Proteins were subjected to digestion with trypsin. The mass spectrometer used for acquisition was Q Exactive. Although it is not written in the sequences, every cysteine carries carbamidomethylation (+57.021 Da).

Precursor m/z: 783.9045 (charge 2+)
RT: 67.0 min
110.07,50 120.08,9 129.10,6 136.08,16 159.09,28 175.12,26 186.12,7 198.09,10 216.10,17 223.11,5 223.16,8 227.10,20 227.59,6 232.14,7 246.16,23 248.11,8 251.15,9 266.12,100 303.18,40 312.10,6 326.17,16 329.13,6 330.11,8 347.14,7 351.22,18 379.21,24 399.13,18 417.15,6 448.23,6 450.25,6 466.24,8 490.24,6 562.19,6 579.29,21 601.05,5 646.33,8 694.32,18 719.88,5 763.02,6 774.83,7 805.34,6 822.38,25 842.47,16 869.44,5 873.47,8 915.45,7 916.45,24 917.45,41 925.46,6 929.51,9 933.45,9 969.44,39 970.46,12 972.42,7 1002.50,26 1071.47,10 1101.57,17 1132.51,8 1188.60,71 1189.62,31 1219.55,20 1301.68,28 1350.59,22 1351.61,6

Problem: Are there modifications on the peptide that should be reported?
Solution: The answer is no.

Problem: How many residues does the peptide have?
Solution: 14 residues long.

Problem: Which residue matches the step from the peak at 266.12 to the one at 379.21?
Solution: Observed difference: 113.09. Matching residue: leucine or isoleucine (L/I). Residue mass: 113.08.

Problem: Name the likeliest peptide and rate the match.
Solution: AGHLSVENLGVWER
Chance of being right: 0.99
Lower-ranked matches: none close

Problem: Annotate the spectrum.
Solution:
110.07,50[imm H] 120.08,9[unassigned] 129.10,6[unassigned] 136.08,16[unassigned] 159.09,28[imm W] 175.12,26[y1] 186.12,7[unassigned] 198.09,10[unassigned] 216.10,17[unassigned] 223.11,5[unassigned] 223.16,8[unassigned] 227.10,20[unassigned] 227.59,6[unassigned] 232.14,7[unassigned] 246.16,23[unassigned] 248.11,8[b3-H2O] 251.15,9[unassigned] 266.12,100[b3] 303.18,40[unassigned] 312.10,6[unassigned] 326.17,16[unassigned] 329.13,6[unassigned] 330.11,8[unassigned] 347.14,7[unassigned] 351.22,18[a4] 379.21,24[b4] 399.13,18[unassigned] 417.15,6[unassigned] 448.23,6[b5-H2O] 450.25,6[unassigned] 466.24,8[b5] 490.24,6[y3] 562.19,6[unassigned] 579.29,21[unassigned] 601.05,5[unassigned] 646.33,8[y5] 694.32,18[unassigned] 719.88,5[y12++] 763.02,6[unassigned] 774.83,7[unassigned] 805.34,6[unassigned] 822.38,25[unassigned] 842.47,16[unassigned] 869.44,5[unassigned] 873.47,8[unassigned] 915.45,7[unassigned] 916.45,24[unassigned] 917.45,41[unassigned] 925.46,6[unassigned] 929.51,9[unassigned] 933.45,9[unassigned] 969.44,39[unassigned] 970.46,12[unassigned] 972.42,7[unassigned] 1002.50,26[y8] 1071.47,10[unassigned] 1101.57,17[y9] 1132.51,8[unassigned] 1188.60,71[y10] 1189.62,31[unassigned] 1219.55,20[unassigned] 1301.68,28[y11] 1350.59,22[unassigned] 1351.61,6[unassigned]

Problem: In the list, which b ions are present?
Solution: b3, b4 and b5.